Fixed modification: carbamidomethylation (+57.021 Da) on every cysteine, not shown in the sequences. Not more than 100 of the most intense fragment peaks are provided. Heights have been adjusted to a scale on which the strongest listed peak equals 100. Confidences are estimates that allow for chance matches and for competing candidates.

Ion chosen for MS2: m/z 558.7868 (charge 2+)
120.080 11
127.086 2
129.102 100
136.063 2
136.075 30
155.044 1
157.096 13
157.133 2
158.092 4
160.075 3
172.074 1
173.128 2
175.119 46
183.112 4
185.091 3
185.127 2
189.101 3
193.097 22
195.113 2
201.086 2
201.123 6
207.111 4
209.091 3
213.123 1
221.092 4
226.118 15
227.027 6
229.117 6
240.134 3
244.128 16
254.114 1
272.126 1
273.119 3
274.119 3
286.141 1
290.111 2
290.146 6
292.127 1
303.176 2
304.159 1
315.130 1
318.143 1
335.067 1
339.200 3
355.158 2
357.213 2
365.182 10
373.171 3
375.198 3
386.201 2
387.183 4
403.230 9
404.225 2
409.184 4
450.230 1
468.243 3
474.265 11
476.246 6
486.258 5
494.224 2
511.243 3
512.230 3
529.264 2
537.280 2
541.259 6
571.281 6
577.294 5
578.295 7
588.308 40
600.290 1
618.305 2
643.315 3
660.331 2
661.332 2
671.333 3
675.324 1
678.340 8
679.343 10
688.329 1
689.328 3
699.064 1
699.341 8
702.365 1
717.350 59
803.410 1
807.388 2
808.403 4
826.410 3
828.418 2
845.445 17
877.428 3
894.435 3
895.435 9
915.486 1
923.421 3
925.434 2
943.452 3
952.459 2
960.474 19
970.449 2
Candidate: (+43.01)-LDKENAIDR
Confidence: 0.45
Next best: (+43.01)-LDKENALDR - 0.45
I/L variants: identical fragment masses.
Fragment annotation (best match): {"a1": 129.102, "y6": 717.350, "y1": 175.119, "y5": 588.308, "y8": 960.474, "y7": 845.445, "a2": 244.128, "b1": 157.096, "y4": 474.265, "y3": 403.230, "y6-H2O": 699.341, "y5-NH3": 571.281, "internal ID-CO": 201.123, "y2": 290.146, "internal ID": 229.117, "y1-NH3": 158.092, "b4-NH3": 512.230, "y8-NH3": 943.452, "b4-H2O": 511.243, "y2-NH3": 273.119, "internal DKE": 373.171, "y3-NH3": 386.201, "internal DKE-H2O": 355.158, "b4": 529.264, "y7-NH3": 828.418, "internal AI-CO": 157.133, "b8-NH3": 925.434, "internal AI": 185.127, "internal ENA": 315.130, "y5-NH3^2": 286.141, "b2": 272.126, "b2-H2O": 254.114}

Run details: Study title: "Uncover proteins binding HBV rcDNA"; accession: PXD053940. The sample was obtained from Homo sapiens. Sample conditions: strain: HepG2-NTCP-K7; material: cell extract; time: 5 min; extract: streptavidin bead pull-down, urea elution. Digestion of the proteins employed trypsin. Fragment spectra were generated by HCD and measured on Orbitrap Exploris 480.